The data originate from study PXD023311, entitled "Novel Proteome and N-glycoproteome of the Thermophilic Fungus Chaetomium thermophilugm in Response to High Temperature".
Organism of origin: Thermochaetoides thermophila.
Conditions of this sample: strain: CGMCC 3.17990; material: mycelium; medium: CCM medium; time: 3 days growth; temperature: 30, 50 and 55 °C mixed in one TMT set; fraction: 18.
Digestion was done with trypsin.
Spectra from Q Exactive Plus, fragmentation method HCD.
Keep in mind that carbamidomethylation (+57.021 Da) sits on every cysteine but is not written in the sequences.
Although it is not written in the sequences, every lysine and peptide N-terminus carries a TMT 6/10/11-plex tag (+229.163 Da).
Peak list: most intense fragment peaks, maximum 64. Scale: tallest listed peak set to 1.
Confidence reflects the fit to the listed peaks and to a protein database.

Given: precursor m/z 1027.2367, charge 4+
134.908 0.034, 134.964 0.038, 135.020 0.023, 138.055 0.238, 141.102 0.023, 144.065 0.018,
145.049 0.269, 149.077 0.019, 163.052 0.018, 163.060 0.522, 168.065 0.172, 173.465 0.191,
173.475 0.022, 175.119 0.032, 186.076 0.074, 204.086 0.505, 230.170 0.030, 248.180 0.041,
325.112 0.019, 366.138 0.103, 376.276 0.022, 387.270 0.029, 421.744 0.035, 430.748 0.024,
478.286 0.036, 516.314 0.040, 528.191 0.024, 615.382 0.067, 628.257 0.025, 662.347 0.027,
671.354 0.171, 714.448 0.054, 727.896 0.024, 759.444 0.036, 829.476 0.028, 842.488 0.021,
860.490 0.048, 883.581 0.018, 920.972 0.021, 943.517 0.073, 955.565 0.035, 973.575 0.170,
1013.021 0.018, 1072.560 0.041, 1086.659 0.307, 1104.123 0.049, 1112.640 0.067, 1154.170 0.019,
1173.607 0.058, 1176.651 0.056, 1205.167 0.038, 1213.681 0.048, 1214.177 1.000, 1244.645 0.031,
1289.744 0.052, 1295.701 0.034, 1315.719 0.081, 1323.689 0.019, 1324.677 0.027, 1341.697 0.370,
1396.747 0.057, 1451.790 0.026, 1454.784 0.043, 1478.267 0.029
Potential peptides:
  VNITILPATENDVVEIVR carrying about 1882 Da of N-glycan of unsettled composition | 90%
Labelled peaks: 1214.177 Y1++, 204.086 HexNAc, 1341.697 y12, 138.055 HexNAc fragment, 168.065 HexNAc-2H2O, 671.354 y12++, 366.138 HexHexNAc, 1315.719 Y2++, 186.076 HexNAc-H2O, 943.517 y8, 1112.640 Y0++, 615.382 y5, 1173.607 y10, 1396.747 Y3++, 714.448 y6, 1454.784 y13, 1072.560 y9, 516.314 y4, 175.119 y1, 1244.645 y11, 230.170 tag ion, 387.270 y3, 829.476 y7, 1324.677 y12-NH3, 662.347 y12-H2O++, 628.257 internal PATEND, 727.896 y13++, 528.191 Hex2HexNAc, 1323.689 y12-H2O, 883.581 b6, 144.065 HexNAc fragment